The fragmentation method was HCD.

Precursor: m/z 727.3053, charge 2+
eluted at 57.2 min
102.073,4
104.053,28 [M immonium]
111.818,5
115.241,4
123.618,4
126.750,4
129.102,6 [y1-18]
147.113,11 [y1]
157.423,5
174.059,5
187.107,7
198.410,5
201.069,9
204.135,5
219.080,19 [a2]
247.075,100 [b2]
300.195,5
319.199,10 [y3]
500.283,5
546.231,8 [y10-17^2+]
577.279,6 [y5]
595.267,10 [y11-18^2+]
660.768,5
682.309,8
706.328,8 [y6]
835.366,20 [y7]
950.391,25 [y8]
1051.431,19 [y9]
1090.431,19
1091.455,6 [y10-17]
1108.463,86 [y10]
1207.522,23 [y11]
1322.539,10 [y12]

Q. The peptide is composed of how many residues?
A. It has 13 residues.

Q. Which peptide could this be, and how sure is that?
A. MDVGTDEEEETAK
Match confidence: confident

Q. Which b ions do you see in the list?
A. b2.

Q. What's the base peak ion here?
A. m/z 247.075 = b2; the first 2 residues (MD), charge 1+.